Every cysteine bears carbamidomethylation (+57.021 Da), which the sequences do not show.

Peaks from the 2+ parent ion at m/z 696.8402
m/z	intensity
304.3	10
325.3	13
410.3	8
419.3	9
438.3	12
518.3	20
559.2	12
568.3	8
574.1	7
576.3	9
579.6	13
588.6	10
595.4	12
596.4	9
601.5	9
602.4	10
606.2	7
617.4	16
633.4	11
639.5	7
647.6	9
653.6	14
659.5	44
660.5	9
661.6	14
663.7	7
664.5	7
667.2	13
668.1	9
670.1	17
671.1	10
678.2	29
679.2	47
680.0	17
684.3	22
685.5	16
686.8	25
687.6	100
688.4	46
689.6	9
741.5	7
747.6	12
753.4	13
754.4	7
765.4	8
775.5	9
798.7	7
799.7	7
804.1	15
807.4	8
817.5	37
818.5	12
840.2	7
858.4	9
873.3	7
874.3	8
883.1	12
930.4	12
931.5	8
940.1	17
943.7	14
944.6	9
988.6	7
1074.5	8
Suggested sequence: YANNLEAVVDER 99%
Modified residues: none
Formula: C59H93N17O22
Intensity explained: 33%
Bond coverage: 7 of 11
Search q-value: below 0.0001
Matched peaks:
304.3	10	y2
325.3	13	none
410.3	8	none
419.3	9	y3
438.3	12	none
518.3	20	y4
559.2	12	b5-NH3
568.3	8	none
574.1	7	none
576.3	9	b5
579.6	13	none
588.6	10	none
595.4	12	none
596.4	9	none
601.5	9	none
602.4	10	none
606.2	7	none
617.4	16	y5
633.4	11	none
639.5	7	none
647.6	9	none
653.6	14	none
659.5	44	none
660.5	9	none
661.6	14	none
663.7	7	none
664.5	7	none
667.2	13	none
668.1	9	none
670.1	17	none
671.1	10	none
678.2	29	none
679.2	47	none
680.0	17	none
684.3	22	none
685.5	16	none
686.8	25	none
687.6	100	precursor-H2O++
688.4	46	y6
689.6	9	y6 isotope
741.5	7	none
747.6	12	none
753.4	13	none
754.4	7	none
765.4	8	none
775.5	9	none
798.7	7	none
799.7	7	none
804.1	15	none
807.4	8	none
817.5	37	y7
818.5	12	y7 isotope
840.2	7	none
858.4	9	b8-NH3
873.3	7	none
874.3	8	none
883.1	12	none
930.4	12	y8
931.5	8	y8 isotope
940.1	17	none
943.7	14	none
944.6	9	none
988.6	7	none
1074.5	8	none

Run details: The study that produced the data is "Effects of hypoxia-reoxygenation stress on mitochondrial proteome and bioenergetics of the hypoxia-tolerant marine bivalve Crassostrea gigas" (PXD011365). The sample comes from Magallana gigas. Proteins were subjected to digestion with trypsin. Fragments were measured at unit resolution, so match them within 0.5 m/z.